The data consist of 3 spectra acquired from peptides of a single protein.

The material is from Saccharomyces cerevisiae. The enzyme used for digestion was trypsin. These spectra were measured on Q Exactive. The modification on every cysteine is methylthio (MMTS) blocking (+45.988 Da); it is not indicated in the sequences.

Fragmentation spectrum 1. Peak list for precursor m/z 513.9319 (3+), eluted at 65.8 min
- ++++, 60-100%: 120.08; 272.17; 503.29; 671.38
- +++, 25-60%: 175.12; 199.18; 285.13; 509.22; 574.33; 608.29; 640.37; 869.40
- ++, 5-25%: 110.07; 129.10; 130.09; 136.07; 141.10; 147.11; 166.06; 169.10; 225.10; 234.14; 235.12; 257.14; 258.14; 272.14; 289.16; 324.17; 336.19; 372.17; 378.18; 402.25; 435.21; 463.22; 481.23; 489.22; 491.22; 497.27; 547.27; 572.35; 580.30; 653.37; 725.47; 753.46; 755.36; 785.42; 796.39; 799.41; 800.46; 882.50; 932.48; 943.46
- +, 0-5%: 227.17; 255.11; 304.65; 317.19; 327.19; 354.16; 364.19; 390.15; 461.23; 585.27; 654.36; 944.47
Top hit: FHSHVFNPATINR
Confidence: 0.99
Ions assigned: 110.07 = immonium H, 120.08 = immonium F, 141.10 = internal PA-28, 169.10 = internal PA, 175.12 = y1, 225.10 = internal HS, 255.11 = b4^2+, 257.14 = a2, 272.14 = y2-17, 285.13 = b2, 289.16 = y2, 304.65 = b5^2+, 324.17 = internal SHV, 327.19 = y6-18^2+, 336.19 = y6^2+, 354.16 = b3-18, 372.17 = b3, 378.18 = b6^2+, 402.25 = y3, 435.21 = b7^2+, 481.23 = a4, 491.22 = b4-18, 497.27 = internal PATIN, 503.29 = y4, 509.22 = b4, 574.33 = y5, 580.30 = a5, 608.29 = b5, 653.37 = y6-18, 654.36 = y6-17, 671.38 = y6, 755.36 = b6, 785.42 = y7, 869.40 = b7

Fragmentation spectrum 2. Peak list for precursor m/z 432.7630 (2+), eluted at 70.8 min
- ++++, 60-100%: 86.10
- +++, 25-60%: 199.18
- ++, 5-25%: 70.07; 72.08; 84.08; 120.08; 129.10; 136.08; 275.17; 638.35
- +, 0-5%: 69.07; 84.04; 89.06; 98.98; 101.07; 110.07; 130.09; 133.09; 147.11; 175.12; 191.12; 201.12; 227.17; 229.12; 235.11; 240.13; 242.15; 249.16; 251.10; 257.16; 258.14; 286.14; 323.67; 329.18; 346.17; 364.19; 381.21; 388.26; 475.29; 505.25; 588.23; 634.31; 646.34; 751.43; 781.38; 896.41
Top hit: LIYSLQK
Confidence: 0.99
Ions assigned: 84.04 = immonium Q-17, 84.08 = immonium K-17, 86.10 = immonium L/I, 101.07 = immonium Q, 129.10 = y1-18, 130.09 = y1-17, 136.08 = immonium Y, 147.11 = y1, 199.18 = a2, 201.12 = internal SL, 227.17 = b2, 242.15 = internal LQ, 251.10 = internal YS, 257.16 = y2-18, 258.14 = y2-17, 275.17 = y2, 329.18 = internal SLQ, 346.17 = internal IYS-18, 364.19 = internal IYS, 388.26 = y3, 475.29 = y4, 638.35 = y5, 751.43 = y6

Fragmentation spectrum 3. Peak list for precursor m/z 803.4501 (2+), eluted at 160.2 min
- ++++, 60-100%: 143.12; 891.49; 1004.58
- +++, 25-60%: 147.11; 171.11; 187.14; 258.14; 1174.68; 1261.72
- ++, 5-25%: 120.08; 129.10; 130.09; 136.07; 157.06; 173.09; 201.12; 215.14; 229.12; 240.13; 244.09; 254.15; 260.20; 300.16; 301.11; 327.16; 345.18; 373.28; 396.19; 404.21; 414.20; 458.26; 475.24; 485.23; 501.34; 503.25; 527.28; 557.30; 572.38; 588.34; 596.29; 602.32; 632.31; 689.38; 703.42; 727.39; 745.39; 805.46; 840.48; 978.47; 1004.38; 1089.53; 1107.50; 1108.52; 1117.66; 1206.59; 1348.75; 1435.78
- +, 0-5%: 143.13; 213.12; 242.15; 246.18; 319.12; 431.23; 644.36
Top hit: AVSSSGLLSTMAQLIK
Confidence: 0.99
Ions assigned: 129.10 = y1-18, 130.09 = y1-17, 143.12 = a2, 147.11 = y1, 171.11 = b2, 201.12 = internal LS, 240.13 = b3-18, 242.15 = internal QL, 258.14 = b3, 260.20 = y2, 319.12 = internal SSSG, 327.16 = b4-18, 345.18 = b4, 373.28 = y3, 414.20 = b5-18, 501.34 = y4, 572.38 = y5, 602.32 = b7, 703.42 = y6, 891.49 = y8, 1004.58 = y9, 1117.66 = y10, 1174.68 = y11, 1261.72 = y12, 1348.75 = y13, 1435.78 = y14

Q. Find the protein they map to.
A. Low-affinity phosphate transporter PHO91 (PHO91, P27514).

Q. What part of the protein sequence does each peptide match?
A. LIYSLQK (28-34), FHSHVFNPATINR (260-272), AVSSSGLLSTMAQLIK (755-770).

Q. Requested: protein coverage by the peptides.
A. covered=36; length=894 residues; coverage=4%